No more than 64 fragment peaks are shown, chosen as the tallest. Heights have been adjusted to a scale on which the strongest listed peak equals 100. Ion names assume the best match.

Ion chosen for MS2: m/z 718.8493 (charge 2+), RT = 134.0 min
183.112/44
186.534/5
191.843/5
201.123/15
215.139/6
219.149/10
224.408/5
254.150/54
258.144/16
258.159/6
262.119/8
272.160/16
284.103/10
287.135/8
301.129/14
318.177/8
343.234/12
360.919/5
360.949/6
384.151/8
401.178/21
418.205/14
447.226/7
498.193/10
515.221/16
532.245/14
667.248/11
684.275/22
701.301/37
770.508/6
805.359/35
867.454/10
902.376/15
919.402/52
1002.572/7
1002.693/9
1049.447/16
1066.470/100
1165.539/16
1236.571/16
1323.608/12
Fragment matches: 418.205 -> y(3); 532.245 -> y(4); 805.359 -> y(6); 919.402 -> y(7); 1066.470 -> y(8); 1165.539 -> y(9); 1236.571 -> y(10); 1323.608 -> y(11); 201.123 -> b(2); 272.160 -> b(3); 287.135 -> y(2)-NH3; 401.178 -> y(3)-NH3; 515.221 -> y(4)-NH3; 701.301 -> y(5)-NH3; 902.376 -> y(7)-NH3; 1049.447 -> y(8)-NH3; 183.112 -> b(2)-H2O; 254.150 -> b(3)-H2O; 258.144 -> int. SAV; 262.119 -> int. FN; 301.129 -> int. WN
Match: ISAVFNSWNNER
P(correct): 0.99
Alternative assignments: none
Mods: none | Formula: C63H93N19O20 | Theoretical neutral mass: 1435.6844 Da | Matched intensity: 76% | Bond coverage: 8 of 11 | Source protein: Pyruvate, phosphate dikinase (ppd, Q8KBV0) | Position in protein: 230-241 | Taxon: Chlorobaculum tepidum | Measured neutral mass: 1435.684 Da | Residues whose order the peaks leave open: S7-W8, N10-R12

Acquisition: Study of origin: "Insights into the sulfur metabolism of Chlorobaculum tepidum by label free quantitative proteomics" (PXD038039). Species of origin: Chlorobaculum tepidum TLS. Sample details: material: whole cell lysate; time: 40 hours post incubation. Protease: trypsin. The data were collected using HCD fragmentation.